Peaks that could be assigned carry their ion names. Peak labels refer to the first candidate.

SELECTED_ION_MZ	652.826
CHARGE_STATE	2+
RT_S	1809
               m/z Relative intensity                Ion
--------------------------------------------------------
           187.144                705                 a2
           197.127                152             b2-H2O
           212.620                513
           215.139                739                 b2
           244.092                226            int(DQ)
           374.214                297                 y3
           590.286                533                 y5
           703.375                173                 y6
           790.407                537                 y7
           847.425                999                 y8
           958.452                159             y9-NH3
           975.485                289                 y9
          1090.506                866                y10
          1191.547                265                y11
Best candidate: ITDQGSLTDQAR
Estimated confidence: 0.99
Modifications: none; Chemical formula: C52H89N17O22; Calculated monoisotopic mass: 1303.6368 Da; Bond coverage: 8 of 11; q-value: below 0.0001; Stretches of unproven order: T8-D9, Q10-R12

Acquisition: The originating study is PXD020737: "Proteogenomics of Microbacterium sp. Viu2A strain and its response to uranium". Sample species: Microbacterium sp. The sample: strain: Viu2A. The digest was prepared with trypsin. MS instrument: Q Exactive HF.